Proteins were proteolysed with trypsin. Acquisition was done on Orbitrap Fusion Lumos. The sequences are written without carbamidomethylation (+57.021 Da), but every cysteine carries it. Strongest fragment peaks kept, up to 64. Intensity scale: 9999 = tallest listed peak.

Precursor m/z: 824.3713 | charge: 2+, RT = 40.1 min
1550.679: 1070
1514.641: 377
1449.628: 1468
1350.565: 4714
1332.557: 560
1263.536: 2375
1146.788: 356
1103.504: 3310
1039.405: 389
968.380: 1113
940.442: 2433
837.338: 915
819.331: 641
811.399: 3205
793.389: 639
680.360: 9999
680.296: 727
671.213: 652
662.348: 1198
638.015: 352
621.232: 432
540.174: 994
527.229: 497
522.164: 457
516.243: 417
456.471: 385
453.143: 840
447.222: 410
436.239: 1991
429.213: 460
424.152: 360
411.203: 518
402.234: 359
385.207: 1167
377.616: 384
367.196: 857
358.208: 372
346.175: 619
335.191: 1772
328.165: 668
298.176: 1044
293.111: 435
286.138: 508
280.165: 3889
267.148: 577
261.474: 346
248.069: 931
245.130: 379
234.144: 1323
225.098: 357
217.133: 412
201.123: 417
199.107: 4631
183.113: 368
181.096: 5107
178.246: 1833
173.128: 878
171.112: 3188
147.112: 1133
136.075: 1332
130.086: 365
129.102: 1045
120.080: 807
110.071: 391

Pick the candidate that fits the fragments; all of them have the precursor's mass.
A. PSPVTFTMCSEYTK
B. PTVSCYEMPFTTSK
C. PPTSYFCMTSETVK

(B)

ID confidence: high
Peak annotations:
* 147.112 = y1
* 234.144 = y2
* 335.191 = y3
* 436.239 = y4
* 680.360 = y6
* 811.399 = y7
* 940.442 = y8
* 1103.504 = y9
* 1263.536 = y10
* 1350.565 = y11
* 1449.628 = y12
* 1550.679 = y13
* 199.107 = b2
* 298.176 = b3
* 385.207 = b4
* 837.338 = b7
* 968.380 = b8
* 129.102 = y1-18
* 130.086 = y1-17
* 662.348 = y6-18
* 793.389 = y7-18
* 1332.557 = y11-18
* 181.096 = b2-18
* 280.165 = b3-18
* 367.196 = b4-18
* 527.229 = b5-18
* 819.331 = b7-18
* 171.112 = a2
* 173.128 = internal TV-28
* 183.113 = internal TV-18
* 201.123 = internal TV
* 217.133 = internal PF-28
* 245.130 = internal PF
* 248.069 = internal SC
* 293.111 = internal YE
* 328.165 = internal PFT-18
* 346.175 = internal PFT
* 424.152 = internal YEM
* 447.222 = internal PFTT
* 453.143 = internal CYE
* 540.174 = internal SCYE
* 120.080 = imm(F)
* 136.075 = imm(Y)